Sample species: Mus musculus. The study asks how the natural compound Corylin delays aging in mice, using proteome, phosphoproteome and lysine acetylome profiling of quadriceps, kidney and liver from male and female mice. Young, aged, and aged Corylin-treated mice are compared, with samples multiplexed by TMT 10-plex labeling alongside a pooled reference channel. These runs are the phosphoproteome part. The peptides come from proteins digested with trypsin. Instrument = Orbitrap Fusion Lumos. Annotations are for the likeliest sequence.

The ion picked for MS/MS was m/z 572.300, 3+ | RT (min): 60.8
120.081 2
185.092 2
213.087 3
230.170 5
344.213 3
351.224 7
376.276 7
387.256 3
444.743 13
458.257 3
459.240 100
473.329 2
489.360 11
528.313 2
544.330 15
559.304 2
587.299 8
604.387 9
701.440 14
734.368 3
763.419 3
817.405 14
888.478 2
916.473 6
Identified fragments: y1 (376.276), y2 (489.360), y3 (604.387), y4 (701.440), y4^2 (351.224), b1 (344.213), b2 (458.257), b3 (587.299), b4 (734.368), b5-98 (817.405), b6-98 (916.473), a3 (559.304), imm F (120.081), cleaved tag (230.170)
Match: [+229.1629]-NNEFT[+79.9663]VPDLK[+229.1629], near certain
Mods: a TMT 6/10/11-plex tag on the N-terminus, phosphorylation on T5 and a TMT 6/10/11-plex tag on K10 | Formula: C68[13C]8H122N15[15N]2O25P | Monoisotopic mass: 1713.8744 Da | Explained intensity: 39% | Bonds covered: 8 of 9 | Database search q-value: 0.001 | Source protein: Titin (Ttn, A2ASS6) | Organism: Mus musculus | Observed mass: 1713.878 Da | Order not fixed by the main ion series: T5-V6